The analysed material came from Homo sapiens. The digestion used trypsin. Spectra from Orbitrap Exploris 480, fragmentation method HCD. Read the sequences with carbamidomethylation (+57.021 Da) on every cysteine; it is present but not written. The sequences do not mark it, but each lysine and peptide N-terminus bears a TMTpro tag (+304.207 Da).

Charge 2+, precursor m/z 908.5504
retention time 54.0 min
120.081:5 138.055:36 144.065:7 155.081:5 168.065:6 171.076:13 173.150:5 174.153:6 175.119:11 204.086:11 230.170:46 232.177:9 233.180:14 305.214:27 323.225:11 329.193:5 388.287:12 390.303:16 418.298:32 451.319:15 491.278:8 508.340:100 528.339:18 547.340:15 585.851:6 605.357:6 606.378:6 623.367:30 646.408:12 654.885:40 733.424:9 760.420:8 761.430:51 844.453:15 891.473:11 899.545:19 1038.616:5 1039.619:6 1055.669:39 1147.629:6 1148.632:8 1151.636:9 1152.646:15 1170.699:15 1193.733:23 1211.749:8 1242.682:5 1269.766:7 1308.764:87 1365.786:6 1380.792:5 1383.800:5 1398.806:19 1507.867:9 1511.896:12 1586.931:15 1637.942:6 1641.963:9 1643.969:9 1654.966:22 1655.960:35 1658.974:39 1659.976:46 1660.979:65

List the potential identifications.
IEVDKN(+0.98)GK, 99%

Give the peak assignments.
y1 = 451.319, y2 = 508.340, y3 = 623.367, y4 = 1055.669, y4++ = 528.339, y5 = 1170.699, y5++ = 585.851, y6 = 1269.766, y7 = 1398.806, b1 = 418.298, b2 = 547.340, b3 = 646.408, b4 = 761.430, b5 = 1193.733, b6 = 1308.764, b6++ = 654.885, b7 = 1365.786, y3-H2O = 605.357, y7-H2O = 1380.792, a1 = 390.303, precursor-H2O++ = 899.545, intact tag = 305.214

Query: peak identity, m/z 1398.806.
The peak at m/z 1398.806 is assigned to y7, which represents the last 7 residues (EVDKNGK), charge 1+.

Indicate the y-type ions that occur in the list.
y1, y2, y3, y4, y5, y6 and y7.

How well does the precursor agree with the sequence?
theoretical_mz=908.5535; error=-3.4 ppm.